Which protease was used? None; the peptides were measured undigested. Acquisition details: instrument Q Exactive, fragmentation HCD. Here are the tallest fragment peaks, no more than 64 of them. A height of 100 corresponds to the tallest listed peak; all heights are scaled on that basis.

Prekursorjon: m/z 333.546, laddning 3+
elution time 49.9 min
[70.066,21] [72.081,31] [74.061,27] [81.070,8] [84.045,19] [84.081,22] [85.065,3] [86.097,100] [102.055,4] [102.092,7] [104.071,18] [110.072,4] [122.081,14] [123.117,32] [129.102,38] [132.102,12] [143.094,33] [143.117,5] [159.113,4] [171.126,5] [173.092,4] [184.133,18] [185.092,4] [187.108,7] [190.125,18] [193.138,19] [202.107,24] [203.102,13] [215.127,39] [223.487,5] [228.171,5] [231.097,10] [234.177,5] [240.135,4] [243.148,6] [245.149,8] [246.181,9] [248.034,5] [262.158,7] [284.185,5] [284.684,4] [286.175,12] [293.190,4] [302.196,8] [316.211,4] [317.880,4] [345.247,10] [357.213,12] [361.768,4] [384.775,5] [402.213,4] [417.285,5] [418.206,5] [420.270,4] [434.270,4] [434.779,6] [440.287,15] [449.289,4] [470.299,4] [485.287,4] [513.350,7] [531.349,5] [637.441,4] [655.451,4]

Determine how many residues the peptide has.
Length: 9 residues.

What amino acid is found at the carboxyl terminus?
It is leucine or isoleucine (L/I).

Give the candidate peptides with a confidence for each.
  TEIKKIPGI | 0.99

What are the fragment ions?
132.10: y_1
286.18: y_3
655.45: y_6
384.78: y_7++
449.29: y_8++
231.10: b_2
434.27: b_8++
440.29: y_8-H2O++
74.06: a_1
203.10: a_2
70.07: imm P
84.05: imm E-H2O
84.08: imm K-NH3
86.10: imm L/I
102.06: imm E

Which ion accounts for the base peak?
The peak at m/z 86.097 is the ion imm L/I, which here means the immonium ion of leucine or isoleucine.

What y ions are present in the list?
y1, y3, y6, y7 and y8.